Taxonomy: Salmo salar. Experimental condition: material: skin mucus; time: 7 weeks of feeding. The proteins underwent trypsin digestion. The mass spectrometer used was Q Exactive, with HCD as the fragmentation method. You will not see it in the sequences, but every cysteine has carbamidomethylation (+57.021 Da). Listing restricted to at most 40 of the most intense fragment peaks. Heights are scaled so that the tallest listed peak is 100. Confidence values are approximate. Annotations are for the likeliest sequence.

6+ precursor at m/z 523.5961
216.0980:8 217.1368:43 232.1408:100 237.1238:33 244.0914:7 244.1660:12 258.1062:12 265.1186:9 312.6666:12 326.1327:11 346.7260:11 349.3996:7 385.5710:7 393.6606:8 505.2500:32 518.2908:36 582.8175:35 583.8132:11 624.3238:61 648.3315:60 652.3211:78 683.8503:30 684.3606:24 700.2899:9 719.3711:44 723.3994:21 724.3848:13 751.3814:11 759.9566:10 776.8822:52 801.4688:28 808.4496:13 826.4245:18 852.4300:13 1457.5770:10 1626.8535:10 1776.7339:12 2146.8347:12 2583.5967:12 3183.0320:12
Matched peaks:
  232.1408 y2
  808.4496 y7
  518.2908 y9^2
  582.8175 y10^2
  648.3315 y11^2
  683.8503 y12^2
  719.3711 y13^2
  776.8822 y14^2
  826.4245 y15^2
  505.2500 b5
  652.3211 b6
  751.3814 b7
  852.4300 b8
  624.3238 a6
  216.0980 internal NE-28
  237.1238 internal TY-28
  244.0914 internal NE
  258.1062 internal DAA
  265.1186 internal TY
Hits:
1) SRGFGFVTYAGVNEVDAAMEARPHKVDGR | 90%
Chemical formula: C136H210N42O42S
Calculated monoisotopic mass: 3135.5308 Da
Precursor mass error: +0.7 ppm
Matched intensity: 69%
Backbone bonds with an ion: 13 of 28
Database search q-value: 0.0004
Residues whose order the peaks leave open: S1-G5, Y9-E14, A21-R22, P23-D27, G28-R29